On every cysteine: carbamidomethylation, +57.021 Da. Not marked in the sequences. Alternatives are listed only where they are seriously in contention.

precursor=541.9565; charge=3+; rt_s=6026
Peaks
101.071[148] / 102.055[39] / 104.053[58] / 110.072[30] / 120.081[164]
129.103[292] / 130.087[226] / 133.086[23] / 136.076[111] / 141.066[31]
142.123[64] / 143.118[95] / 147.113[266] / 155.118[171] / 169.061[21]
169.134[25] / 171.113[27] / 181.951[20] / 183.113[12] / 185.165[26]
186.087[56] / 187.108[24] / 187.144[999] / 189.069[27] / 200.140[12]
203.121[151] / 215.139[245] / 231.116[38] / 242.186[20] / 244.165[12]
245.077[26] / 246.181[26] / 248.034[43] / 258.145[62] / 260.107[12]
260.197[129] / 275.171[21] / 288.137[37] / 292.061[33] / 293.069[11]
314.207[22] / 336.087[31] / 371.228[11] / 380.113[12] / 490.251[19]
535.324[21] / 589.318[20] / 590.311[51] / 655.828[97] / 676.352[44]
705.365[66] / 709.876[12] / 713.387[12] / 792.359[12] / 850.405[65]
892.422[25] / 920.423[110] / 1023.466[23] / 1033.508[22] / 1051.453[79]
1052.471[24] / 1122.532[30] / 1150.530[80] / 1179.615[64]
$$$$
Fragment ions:
imm E	102.055
imm M	104.053
imm F	120.081
y1-H2O	129.103
y1-NH3	130.087
y1	147.113
a2	187.144
int. MG	189.069
int. VM-CO	203.121
b2	215.139
int. VM	231.116
y2-H2O	242.186
int. MGA	260.107
y2	260.197
int. VMG	288.137
b3	314.207
y3-H2O	371.228
y11++	590.311
y12++	655.828
y13++	705.365
y11	1179.615
Candidate sequences:
1. TIVMGASFRNTGEIK, probability 90%
Intensity explained: 63% | Measured neutral mass: 1622.848 Da | Order not shown by the fragments: T1-I2, G5-E13

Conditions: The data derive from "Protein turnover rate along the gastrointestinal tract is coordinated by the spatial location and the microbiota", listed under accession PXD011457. Species sampled: Mus musculus. Sample conditions: fraction: SAX fraction pH 11. The proteins underwent trypsin digestion. Fragment ions were generated by HCD.